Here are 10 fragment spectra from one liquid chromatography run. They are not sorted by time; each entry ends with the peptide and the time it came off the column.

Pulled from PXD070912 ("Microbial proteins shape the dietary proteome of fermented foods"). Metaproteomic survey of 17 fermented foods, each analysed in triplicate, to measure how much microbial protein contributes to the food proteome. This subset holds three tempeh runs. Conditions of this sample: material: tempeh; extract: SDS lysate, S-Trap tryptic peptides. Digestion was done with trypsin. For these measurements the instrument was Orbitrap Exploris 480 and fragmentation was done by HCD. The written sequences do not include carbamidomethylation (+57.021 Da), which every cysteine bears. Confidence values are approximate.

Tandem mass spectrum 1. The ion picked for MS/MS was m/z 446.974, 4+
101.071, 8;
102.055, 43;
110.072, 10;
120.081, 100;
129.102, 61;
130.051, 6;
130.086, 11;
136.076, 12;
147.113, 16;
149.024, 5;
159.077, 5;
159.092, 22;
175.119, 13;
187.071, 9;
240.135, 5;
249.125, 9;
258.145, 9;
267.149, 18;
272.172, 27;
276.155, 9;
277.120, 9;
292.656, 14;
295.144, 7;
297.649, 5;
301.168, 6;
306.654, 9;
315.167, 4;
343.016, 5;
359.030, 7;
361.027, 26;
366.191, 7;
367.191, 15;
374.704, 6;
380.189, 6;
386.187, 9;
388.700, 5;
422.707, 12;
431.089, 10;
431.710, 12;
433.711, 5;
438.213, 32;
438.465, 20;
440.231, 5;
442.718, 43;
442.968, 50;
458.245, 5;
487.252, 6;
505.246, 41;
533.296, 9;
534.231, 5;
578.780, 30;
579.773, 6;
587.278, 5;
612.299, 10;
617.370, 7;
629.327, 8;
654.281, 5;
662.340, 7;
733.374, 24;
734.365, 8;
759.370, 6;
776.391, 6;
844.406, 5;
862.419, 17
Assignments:
  102.055 E immonium
  120.081 F immonium
  129.102 b2 2+
  130.086 y1-NH3
  147.113 y1
  159.077 GE-CO internal
  187.071 GE internal
  249.125 EF-CO internal
  258.145 y2-H2O
  267.149 y4 2+
  276.155 y2
  277.120 EF internal
  295.144 FF internal
  306.654 b6-NH3 2+
  315.167 b6 2+
  367.191 y6 2+
  380.189 b7-NH3 2+
  386.187 y9 3+
  388.700 b7 2+
  422.707 y7-H2O 2+
  431.710 y7 2+
  442.718 p-NH3 4+
  442.968 p-NH3 4+ iso1
  505.246 y8 2+
  533.296 y4
  578.780 y9 2+
  612.299 b6-NH3
  629.327 b6
  662.340 y5
  733.374 y6
  759.370 b7-NH3
  776.391 b7
  844.406 y7-H2O
  862.419 y7
Proposed sequence: KKGEGEFFEAEKEEK, probability 99%
Elution time: 36.5 minutes

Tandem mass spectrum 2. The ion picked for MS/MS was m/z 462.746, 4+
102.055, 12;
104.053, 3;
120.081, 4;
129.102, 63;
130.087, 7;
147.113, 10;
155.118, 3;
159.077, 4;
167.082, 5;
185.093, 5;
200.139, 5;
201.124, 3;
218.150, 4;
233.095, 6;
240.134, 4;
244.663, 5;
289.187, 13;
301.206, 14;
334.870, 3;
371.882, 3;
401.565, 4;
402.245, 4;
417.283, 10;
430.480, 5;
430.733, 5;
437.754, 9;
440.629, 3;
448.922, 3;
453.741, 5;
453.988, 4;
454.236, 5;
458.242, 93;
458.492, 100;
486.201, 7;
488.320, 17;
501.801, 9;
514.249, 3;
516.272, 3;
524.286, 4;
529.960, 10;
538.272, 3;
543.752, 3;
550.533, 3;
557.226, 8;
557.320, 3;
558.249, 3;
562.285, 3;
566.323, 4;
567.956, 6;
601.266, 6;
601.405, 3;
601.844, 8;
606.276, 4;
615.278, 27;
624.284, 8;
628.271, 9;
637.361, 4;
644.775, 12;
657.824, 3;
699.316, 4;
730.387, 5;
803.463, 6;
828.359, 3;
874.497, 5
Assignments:
  102.055 a1
  104.053 M immonium
  129.102 y1-H2O
  130.087 y1-NH3
  147.113 y1
  159.077 AS internal
  200.139 y2-H2O
  201.124 y2-NH3
  218.150 y2
  233.095 a2
  244.663 y5 2+
  289.187 y3
  301.206 y6 2+
  334.870 y10 3+
  401.565 y12 3+
  417.283 y4
  437.754 y9 2+
  448.922 y14 3+
  458.242 p-H2O 4+
  458.492 p-NH3 4+
  486.201 b4-H2O
  488.320 y5
  501.801 y10 2+
  514.249 b10-H2O 2+
  529.960 y16 3+
  557.320 y11-H2O 2+
  566.323 y11 2+
  567.956 b17 3+
  601.405 y6
  601.844 y12 2+
  615.278 b12-H2O 2+
  624.284 b12 2+
  628.271 b6-H2O
  637.361 y13 2+
  699.316 b7-H2O
  730.387 y15 2+
  803.463 y8
  828.359 b8-H2O
  874.497 y9
Proposed sequence: EMKDAAAEKASDIAKAAK, probability 99%
Elution time: 41.8 minutes

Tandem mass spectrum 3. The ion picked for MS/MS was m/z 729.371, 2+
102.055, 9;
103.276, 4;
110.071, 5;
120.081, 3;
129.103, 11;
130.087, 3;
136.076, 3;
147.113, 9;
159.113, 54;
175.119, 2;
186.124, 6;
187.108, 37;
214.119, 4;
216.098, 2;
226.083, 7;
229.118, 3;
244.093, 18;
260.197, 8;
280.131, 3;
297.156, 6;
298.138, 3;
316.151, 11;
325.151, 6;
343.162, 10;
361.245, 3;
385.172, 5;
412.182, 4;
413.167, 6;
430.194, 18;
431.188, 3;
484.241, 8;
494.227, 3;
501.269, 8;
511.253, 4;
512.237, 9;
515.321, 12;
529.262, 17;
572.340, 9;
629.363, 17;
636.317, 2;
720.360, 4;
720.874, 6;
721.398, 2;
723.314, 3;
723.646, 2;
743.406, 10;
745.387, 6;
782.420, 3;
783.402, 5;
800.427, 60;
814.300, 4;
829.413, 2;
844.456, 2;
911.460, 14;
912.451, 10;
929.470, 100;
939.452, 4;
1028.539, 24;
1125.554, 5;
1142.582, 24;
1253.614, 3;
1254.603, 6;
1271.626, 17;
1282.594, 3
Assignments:
  102.055 E immonium
  129.103 y1-H2O
  130.087 y1-NH3
  147.113 y1
  159.113 a2
  186.124 NV-CO internal
  187.108 b2
  214.119 NV internal
  216.098 EN-CO internal
  226.083 EN-H2O internal
  229.118 VE internal
  244.093 EN internal
  260.197 y2
  298.138 b3-H2O
  316.151 b3
  325.151 VEN-H2O internal
  343.162 VEN internal
  361.245 y3
  412.182 b4-H2O
  413.167 b4-NH3
  430.194 b4
  501.269 a5
  511.253 b5-H2O
  512.237 b5-NH3
  515.321 y5
  529.262 b5
  572.340 y6
  629.363 y7
  636.317 y13 2+
  720.360 p-H2O 2+
  743.406 y8
  782.420 y9-H2O
  783.402 y9-NH3
  800.427 y9
  911.460 y10-H2O
  912.451 y10-NH3
  929.470 y10
  1028.539 y11
  1125.554 y12-NH3
  1142.582 y12
  1253.614 y13-H2O
  1254.603 y13-NH3
  1271.626 y13
Proposed sequence: SVENVEGNGGPGTIK, probability 99%
Elution time: 43.8 minutes

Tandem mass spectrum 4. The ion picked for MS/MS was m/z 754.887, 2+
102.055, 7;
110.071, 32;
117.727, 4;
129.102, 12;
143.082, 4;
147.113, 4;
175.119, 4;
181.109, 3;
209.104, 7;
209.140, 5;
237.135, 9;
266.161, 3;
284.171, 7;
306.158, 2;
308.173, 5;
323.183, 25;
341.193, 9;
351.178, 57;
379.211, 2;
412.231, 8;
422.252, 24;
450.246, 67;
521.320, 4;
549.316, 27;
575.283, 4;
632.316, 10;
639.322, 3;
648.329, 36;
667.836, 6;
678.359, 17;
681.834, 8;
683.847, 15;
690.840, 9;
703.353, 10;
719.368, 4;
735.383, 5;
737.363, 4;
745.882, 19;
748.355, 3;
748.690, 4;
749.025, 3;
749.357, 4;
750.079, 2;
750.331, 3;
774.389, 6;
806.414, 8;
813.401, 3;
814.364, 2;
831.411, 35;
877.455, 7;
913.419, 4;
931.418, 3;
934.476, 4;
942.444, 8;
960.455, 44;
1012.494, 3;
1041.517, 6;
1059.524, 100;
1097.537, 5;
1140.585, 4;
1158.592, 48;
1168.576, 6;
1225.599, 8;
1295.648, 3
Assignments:
  102.055 E immonium
  110.071 H immonium
  129.102 y1-H2O
  143.082 b2
  147.113 y1
  181.109 AH-CO internal
  209.104 AH internal
  209.140 HV-CO internal
  237.135 HV internal
  266.161 y2-H2O
  284.171 y2
  308.173 AHV internal
  323.183 y3-H2O
  341.193 y3
  351.178 b4
  379.211 AAHV internal
  412.231 y4
  422.252 a5
  450.246 b5
  521.320 a6
  549.316 b6
  632.316 y6
  639.322 y13-H2O 2+
  648.329 y13 2+
  678.359 b7
  681.834 b15 2+
  683.847 y14 2+
  703.353 y7
  719.368 y15 2+
  735.383 b8
  745.882 p-H2O 2+
  774.389 y8
  806.414 b9
  831.411 y9
  877.455 b10
  934.476 b11
  942.444 y10-H2O
  960.455 y10
  1041.517 y11-H2O
  1059.524 y11
  1097.537 b12
  1140.585 y12-H2O
  1158.592 y12
  1168.576 b13
  1225.599 b14
  1295.648 y13
Proposed sequence: AAAHVVEGAAGYAGHK, probability 99%
Elution time: 36.4 minutes

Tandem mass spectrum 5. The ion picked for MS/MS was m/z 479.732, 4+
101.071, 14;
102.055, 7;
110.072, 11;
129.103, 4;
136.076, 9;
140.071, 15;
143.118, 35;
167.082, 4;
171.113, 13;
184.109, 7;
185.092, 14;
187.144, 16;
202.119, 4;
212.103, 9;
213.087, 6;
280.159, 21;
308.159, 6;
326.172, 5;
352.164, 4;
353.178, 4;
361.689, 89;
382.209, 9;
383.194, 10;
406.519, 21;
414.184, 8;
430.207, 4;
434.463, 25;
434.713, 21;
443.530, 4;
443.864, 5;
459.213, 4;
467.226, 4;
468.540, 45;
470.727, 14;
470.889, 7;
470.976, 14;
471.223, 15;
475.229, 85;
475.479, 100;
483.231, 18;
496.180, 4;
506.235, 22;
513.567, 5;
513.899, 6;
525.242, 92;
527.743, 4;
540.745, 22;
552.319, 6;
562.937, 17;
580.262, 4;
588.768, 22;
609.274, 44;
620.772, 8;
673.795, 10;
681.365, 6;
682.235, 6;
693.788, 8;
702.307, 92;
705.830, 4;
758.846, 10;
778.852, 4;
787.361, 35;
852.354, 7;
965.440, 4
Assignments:
  101.071 a1
  102.055 E immonium
  110.072 H immonium
  136.076 Y immonium
  143.118 LG-CO internal
  171.113 LG internal
  202.119 a2
  212.103 b2-H2O
  213.087 b2-NH3
  326.172 b3-NH3
  353.178 y5-NH3 2+
  361.689 y5 2+
  382.209 b4-H2O
  383.194 b4-NH3
  406.519 y9 3+
  467.226 b9-H2O 2+
  468.540 y11 3+
  475.229 p-H2O 4+
  475.479 p-NH3 4+
  483.231 y7 2+
  496.180 HDQD internal
  506.235 y12 3+
  525.242 y13 3+
  540.745 y8 2+
  552.319 b6-H2O
  562.937 y14 3+
  588.768 b11-H2O 2+
  609.274 y9 2+
  673.795 y10 2+
  693.788 y11-NH3 2+
  702.307 y11 2+
  758.846 y12 2+
  778.852 y13-NH3 2+
  787.361 y13 2+
Proposed sequence: QTLGLGEHDQDNRRNY, probability 99%
Elution time: 39.8 minutes

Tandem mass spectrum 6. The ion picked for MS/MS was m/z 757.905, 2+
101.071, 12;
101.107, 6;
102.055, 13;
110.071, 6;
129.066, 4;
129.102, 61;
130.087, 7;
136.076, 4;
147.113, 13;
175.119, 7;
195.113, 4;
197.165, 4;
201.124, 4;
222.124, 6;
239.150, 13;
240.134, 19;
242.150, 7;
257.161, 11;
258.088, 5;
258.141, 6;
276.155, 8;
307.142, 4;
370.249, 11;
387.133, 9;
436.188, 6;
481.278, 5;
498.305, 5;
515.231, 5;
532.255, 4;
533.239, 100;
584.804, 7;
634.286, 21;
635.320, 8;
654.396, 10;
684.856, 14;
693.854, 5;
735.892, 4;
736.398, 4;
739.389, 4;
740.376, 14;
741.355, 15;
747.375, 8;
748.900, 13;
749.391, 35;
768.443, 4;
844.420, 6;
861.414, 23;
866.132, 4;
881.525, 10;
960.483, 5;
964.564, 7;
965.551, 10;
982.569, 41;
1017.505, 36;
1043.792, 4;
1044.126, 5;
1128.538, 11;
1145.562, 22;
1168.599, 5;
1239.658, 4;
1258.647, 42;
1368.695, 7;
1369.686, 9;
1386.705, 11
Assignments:
  101.071 Q immonium
  101.107 a1
  102.055 E immonium
  129.102 y1-H2O
  130.087 y1-NH3
  147.113 y1
  239.150 b2-H2O
  240.134 b2-NH3
  242.150 QL internal
  257.161 b2
  258.141 y2-H2O
  276.155 y2
  370.249 b3
  387.133 PCE internal
  436.188 y3
  481.278 b4-NH3
  498.305 b4
  515.231 y4-H2O
  533.239 y4
  634.286 y5
  654.396 b6
  684.856 b12 2+
  693.854 y12 2+
  747.375 y6
  748.900 p-H2O 2+
  749.391 p-NH3 2+
  768.443 b7
  861.414 y7
  881.525 b8
  960.483 y8
  964.564 b9-H2O
  965.551 b9-NH3
  982.569 b9
  1017.505 y9
  1128.538 y10-NH3
  1145.562 y10
  1239.658 b11
  1258.647 y11
  1368.695 b12
  1369.686 y12-NH3
  1386.705 y12
Proposed sequence: KQLQGVNLTPCEK, probability 99%
Elution time: 44.7 minutes

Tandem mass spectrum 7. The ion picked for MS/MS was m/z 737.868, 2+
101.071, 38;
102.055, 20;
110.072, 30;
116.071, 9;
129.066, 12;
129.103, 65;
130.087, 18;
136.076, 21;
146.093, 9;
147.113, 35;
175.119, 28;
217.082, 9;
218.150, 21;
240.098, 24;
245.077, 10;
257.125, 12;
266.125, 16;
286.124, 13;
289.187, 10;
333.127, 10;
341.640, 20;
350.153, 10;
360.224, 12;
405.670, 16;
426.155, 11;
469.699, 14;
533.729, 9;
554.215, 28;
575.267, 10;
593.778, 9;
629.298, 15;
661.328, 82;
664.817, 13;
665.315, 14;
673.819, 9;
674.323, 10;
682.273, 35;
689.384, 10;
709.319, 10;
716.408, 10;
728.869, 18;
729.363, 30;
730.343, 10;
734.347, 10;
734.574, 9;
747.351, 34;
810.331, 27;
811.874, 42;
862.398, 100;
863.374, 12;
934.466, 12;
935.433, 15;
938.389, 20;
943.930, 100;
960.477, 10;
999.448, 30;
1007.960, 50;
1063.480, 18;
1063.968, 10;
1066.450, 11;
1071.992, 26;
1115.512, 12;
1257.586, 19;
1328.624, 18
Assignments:
  101.071 Q immonium
  102.055 E immonium
  129.103 y1-H2O
  130.087 y1-NH3
  147.113 y1
  218.150 y2
  240.098 b2
  289.187 y3
  360.224 y4
  593.778 b10 2+
  629.298 b11 2+
  664.817 b12 2+
  665.315 b12 2+ iso1
  716.408 y7
  728.869 p-H2O 2+
  960.477 y9
  1115.512 b9
  1257.586 b11
  1328.624 b12
Proposed sequence: (pyro)-QQFKEDRAEAAAK, probability 99%
Looks chimeric with: HQCQQQQQYTEGDKRVCLQSCDR (4+), giving y1 175.119, b2 266.125, b3 426.155, b4 554.215, b5 682.273, b6 810.331, b7 938.389, b8 1066.450
Elution time: 36.7 minutes

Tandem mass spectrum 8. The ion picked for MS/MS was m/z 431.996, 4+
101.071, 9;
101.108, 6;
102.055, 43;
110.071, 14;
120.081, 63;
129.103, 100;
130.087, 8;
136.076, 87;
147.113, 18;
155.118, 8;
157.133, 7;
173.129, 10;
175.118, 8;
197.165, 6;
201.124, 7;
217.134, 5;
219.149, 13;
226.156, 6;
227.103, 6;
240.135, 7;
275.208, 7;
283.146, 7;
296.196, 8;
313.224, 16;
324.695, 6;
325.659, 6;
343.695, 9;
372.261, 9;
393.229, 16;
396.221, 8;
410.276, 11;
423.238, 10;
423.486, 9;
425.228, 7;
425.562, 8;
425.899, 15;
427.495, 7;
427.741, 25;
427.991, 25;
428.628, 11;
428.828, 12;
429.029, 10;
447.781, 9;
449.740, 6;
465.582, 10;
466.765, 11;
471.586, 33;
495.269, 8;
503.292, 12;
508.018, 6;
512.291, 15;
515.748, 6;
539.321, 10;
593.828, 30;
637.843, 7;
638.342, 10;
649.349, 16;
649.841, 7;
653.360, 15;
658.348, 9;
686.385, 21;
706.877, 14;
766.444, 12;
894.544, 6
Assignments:
  101.108 a1
  102.055 E immonium
  120.081 F immonium
  129.103 y1-H2O
  130.087 y1-NH3
  136.076 Y immonium
  147.113 y1
  227.103 PE internal
  275.208 y2
  296.196 b3-NH3
  313.224 b3
  396.221 y10 3+
  410.276 b4
  427.495 p-H2O 4+
  427.741 p-NH3 4+
  427.991 p-NH3 4+ iso1
  471.586 y12 3+
  495.269 y13 3+
  503.292 y9-H2O 2+
  512.291 y9 2+
  539.321 b5
  593.828 y10 2+
  649.349 y11-H2O 2+
  649.841 y11-NH3 2+
  653.360 y6
  658.348 y11 2+
  706.877 y12 2+
  766.444 y7
  894.544 y8
Proposed sequence: KLAPEYEKLGSSFKK, probability 99%
Elution time: 43.9 minutes

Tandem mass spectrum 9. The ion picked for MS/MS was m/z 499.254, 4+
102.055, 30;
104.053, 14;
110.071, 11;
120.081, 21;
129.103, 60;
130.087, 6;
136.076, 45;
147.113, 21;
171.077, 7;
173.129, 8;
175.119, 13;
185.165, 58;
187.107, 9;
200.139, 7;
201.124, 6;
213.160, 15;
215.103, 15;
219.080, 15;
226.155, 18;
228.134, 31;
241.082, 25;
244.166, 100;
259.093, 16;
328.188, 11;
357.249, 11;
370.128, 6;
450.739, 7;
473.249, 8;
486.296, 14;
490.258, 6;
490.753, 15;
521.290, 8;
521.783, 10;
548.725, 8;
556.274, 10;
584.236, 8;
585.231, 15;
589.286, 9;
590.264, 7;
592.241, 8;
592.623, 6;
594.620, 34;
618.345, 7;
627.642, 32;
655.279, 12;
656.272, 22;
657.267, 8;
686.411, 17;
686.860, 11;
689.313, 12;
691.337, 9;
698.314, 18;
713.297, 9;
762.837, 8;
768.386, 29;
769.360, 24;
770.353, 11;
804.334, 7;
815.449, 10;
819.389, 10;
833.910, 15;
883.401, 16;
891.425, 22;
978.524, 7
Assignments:
  102.055 E immonium
  104.053 M immonium
  110.071 H immonium
  129.103 y1-H2O
  130.087 y1-NH3
  136.076 Y immonium
  147.113 y1
  173.129 SI-CO internal
  185.165 a2
  187.107 VD-CO internal
  201.124 SI internal
  213.160 b2
  215.103 VD internal
  226.155 y2-H2O
  244.166 y2
  328.188 b3
  357.249 y3
  486.296 y4
  556.274 y13 3+
  594.620 y14 3+
  627.642 y15 3+
  686.411 y6
  686.860 y11 2+
  689.313 b11-H2O 2+
  698.314 b11 2+
  768.386 y12 2+
  815.449 y7
  819.389 b13 2+
  833.910 y13 2+
  891.425 y14 2+
  978.524 y8
Proposed sequence: LVDMYKEHYESIEIPK, probability 99%
Elution time: 62.8 minutes

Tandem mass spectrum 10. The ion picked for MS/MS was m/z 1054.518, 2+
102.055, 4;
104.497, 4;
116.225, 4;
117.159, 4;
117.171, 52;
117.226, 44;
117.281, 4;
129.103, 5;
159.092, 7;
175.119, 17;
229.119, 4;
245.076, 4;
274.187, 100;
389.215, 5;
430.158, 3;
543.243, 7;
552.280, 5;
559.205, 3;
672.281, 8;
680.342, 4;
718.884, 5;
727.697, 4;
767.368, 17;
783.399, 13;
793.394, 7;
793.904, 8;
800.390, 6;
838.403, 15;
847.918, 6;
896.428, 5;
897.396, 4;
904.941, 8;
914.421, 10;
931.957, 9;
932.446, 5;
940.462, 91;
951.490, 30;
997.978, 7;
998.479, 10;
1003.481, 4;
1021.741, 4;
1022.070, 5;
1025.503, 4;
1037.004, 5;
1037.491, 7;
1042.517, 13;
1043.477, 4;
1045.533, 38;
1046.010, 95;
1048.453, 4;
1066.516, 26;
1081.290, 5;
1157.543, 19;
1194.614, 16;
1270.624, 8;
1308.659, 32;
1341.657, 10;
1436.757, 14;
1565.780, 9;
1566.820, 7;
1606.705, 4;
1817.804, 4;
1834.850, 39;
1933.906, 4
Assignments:
  102.055 E immonium
  175.119 y1
  229.119 b2
  274.187 y2
  389.215 y3
  430.158 DANE internal
  543.243 b5
  552.280 y4
  672.281 b6
  680.342 y5
  718.884 y12 2+
  767.368 y6
  783.399 y13 2+
  800.390 b7
  838.403 y7
  847.918 y14 2+
  897.396 b8-NH3
  904.941 y15 2+
  914.421 b8
  931.957 y16-NH3 2+
  940.462 y16 2+
  951.490 y8
  997.978 y17 2+
  998.479 y17 2+ iso1
  1025.503 b9-NH3
  1042.517 b9
  1046.010 p-NH3 2+
  1066.516 y9
  1157.543 b10
  1194.614 y10
  1270.624 b11
  1308.659 y11
  1341.657 b12
  1436.757 y12
  1565.780 y13
  1817.804 b16-NH3
  1834.850 b16
  1933.906 b17
Proposed sequence: IDANEEKNKDLASQYDVR, probability 99%
Elution time: 44.1 minutes